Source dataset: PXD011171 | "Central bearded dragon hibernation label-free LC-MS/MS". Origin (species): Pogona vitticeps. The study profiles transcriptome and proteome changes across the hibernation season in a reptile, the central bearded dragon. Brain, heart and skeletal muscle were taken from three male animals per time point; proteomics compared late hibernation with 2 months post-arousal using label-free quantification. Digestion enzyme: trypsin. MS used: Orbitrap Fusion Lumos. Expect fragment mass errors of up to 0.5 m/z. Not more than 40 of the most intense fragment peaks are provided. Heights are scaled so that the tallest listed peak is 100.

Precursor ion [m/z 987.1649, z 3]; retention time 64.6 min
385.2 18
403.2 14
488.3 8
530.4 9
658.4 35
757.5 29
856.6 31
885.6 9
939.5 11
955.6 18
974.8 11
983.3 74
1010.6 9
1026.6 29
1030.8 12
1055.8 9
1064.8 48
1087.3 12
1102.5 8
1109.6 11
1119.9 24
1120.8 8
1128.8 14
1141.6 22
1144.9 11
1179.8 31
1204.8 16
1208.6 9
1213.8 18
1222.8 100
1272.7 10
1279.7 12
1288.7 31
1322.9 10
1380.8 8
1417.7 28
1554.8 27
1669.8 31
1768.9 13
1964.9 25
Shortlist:
- ISDSISTQYPVVDHEFDAVVVGAGGAGLR | confident, 99%
Modified residues: none; Formula: C130H203N35O44; Monoisotopic mass: 2958.4723 Da; Mass error: +0.2 ppm; Share of listed intensity explained: 76%; Cleavages seen: 18 of 28; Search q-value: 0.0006; Taxon: Pogona vitticeps
Fragment matches:
385.2 18 b4-H2O
403.2 14 b4
488.3 8 a5
530.4 9 y6
658.4 35 y8
757.5 29 y9
856.6 31 y10
885.6 9 unknown
939.5 11 unknown
955.6 18 y11
974.8 11 unknown
983.3 74 y20 2+
1010.6 9 unknown
1026.6 29 y12
1030.8 12 unknown
1055.8 9 unknown
1064.8 48 y21 2+
1087.3 12 unknown
1102.5 8 b20 2+
1109.6 11 unknown
1119.9 24 unknown
1120.8 8 unknown
1128.8 14 y22 2+
1141.6 22 y13
1144.9 11 unknown
1179.8 31 unknown
1204.8 16 unknown
1208.6 9 unknown
1213.8 18 y24-H2O 2+
1222.8 100 y24 2+
1272.7 10 b25 2+ or b12-H2O
1279.7 12 unknown
1288.7 31 y14
1322.9 10 y26 2+
1380.8 8 unknown
1417.7 28 y15
1554.8 27 y16
1669.8 31 y17
1768.9 13 y18
1964.9 25 y20